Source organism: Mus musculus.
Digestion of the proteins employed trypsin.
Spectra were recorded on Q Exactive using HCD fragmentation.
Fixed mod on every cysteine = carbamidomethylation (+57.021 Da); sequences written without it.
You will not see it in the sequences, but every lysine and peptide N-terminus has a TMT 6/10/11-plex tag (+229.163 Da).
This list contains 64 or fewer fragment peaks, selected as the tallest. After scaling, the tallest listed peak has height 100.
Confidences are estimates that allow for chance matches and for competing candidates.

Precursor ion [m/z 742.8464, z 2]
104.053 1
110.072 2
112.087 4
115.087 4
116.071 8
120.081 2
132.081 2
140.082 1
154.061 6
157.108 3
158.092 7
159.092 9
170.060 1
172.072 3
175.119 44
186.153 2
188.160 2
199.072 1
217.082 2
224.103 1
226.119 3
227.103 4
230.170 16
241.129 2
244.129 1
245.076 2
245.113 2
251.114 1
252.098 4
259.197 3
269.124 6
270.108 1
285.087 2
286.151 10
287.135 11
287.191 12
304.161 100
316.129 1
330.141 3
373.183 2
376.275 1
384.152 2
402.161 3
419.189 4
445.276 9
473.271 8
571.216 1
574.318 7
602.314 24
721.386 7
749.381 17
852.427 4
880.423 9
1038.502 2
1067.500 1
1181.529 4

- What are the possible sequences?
  GWEFMWN(deam)ER
ID confidence: near certain
Alternatives: n/a

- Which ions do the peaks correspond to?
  [(104.05, "immonium M"), (112.09, "immonium R-NH3"), (120.08, "immonium F"), (157.11, "y_1-H2O"), (158.09, "y_1-NH3"), (159.09, "immonium W"), (175.12, "y_1"), (217.08, "N(deam)E-CO internal"), (230.17, "intact tag"), (245.08, "N(deam)E internal"), (259.20, "a_1"), (286.15, "y_2-H2O"), (287.14, "y_2-NH3"), (287.19, "b_1"), (304.16, "y_2"), (316.13, "WE internal"), (402.16, "y_3-NH3"), (419.19, "y_3"), (445.28, "a_2"), (473.27, "b_2"), (574.32, "a_3"), (602.31, "b_3"), (721.39, "a_4"), (749.38, "b_4"), (852.43, "a_5"), (880.42, "b_5"), (1181.53, "b_7")]

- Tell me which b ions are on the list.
  b1, b2, b3, b4, b5 and b7.

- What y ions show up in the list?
  y1, y2 and y3.

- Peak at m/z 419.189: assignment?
  Ion: y_3. m/z: 419.189. Corresponds to the last 3 residues (NER), charge 1+.